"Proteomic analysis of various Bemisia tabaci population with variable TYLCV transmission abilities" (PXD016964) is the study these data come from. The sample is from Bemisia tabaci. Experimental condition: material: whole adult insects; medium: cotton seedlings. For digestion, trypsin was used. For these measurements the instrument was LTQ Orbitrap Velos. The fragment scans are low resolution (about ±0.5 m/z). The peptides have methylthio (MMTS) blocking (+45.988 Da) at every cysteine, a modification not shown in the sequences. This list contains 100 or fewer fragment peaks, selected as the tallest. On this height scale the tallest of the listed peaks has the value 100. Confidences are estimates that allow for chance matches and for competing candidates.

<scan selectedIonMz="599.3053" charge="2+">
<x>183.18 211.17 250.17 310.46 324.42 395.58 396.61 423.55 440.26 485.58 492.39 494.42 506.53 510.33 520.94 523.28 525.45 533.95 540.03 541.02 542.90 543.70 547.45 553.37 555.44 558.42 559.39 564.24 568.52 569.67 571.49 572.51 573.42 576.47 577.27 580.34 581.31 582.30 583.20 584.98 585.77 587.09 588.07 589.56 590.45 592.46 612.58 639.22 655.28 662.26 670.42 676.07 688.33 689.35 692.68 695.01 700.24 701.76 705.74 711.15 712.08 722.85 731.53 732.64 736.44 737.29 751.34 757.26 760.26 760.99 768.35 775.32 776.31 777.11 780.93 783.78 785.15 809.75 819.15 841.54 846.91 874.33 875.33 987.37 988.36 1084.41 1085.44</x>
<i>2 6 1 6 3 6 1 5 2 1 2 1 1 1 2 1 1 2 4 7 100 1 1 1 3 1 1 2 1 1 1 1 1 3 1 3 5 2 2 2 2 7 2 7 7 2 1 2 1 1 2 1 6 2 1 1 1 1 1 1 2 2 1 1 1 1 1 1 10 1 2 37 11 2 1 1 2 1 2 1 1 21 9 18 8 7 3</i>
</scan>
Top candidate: IPLVSFTGSCK (confident)
Elemental formula: C53H88N12O15S2 | Theoretical neutral mass: 1196.5934 Da | Precursor mass error: +2.2 ppm | Intensity explained: 61% | Bonds covered: 5 of 10 | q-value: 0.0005 | From protein: aldehyde dehydrogenase (NAD(+)) (BEMITA_LOCUS9541, A0A9P0C9D1) | Organism: Bemisia tabaci | Measured neutral mass: 1196.596 Da | Residues the ladder does not order: F6-K11
Ions assigned: y6 = 688.33, y7 +S = 775.32, y8 +V = 874.33, y9 +L = 987.37, y10 +P = 1084.41, y10(2+) = 542.90, b2 +IP = 211.17, b3 +L = 324.42, a2 = 183.18, p-18(2+) = 590.45, y6 iso1 = 689.35, y7 iso1 = 776.31, y8 iso1 = 875.33, y9 iso1 = 988.36, y10 iso1 = 1085.44